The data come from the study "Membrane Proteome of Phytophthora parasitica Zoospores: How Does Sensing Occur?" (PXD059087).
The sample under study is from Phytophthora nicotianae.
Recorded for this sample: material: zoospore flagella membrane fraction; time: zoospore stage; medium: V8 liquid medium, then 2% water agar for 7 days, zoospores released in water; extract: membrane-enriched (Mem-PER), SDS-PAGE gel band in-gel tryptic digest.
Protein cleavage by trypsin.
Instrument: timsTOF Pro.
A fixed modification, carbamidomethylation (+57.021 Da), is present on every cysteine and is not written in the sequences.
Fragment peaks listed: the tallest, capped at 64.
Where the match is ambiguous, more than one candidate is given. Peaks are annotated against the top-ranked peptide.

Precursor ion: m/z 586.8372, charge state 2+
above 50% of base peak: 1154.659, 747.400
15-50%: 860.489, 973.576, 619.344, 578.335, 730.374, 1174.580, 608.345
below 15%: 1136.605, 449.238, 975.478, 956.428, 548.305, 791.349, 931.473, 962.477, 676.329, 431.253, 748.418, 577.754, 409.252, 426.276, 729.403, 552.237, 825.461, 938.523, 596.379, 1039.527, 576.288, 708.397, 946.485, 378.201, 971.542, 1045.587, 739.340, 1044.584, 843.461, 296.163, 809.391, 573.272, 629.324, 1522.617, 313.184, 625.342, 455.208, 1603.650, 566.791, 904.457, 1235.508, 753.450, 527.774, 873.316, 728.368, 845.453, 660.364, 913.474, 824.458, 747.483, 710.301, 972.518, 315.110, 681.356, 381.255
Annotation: y4 at 378.20, y5 +A at 449.24, y6 +V at 548.31, y7 +A at 619.34, y8 +Q at 747.40, y9 +L at 860.49, y10 +L at 973.58, b3 +QAL at 313.18, b4 +L at 426.28, y8-H2O at 729.40, y8-NH3 at 730.37, y9-NH3 at 843.46, b3-NH3 at 296.16, b4-NH3 at 409.25, b6-NH3 at 608.35, p-NH3++ at 578.34
Peptide: QALLQAVASGSK (confidence 99%)
Modifications: none
Measured neutral mass: 1171.660 Da
Order not fixed by the main ion series: Q1-A2, S9-K12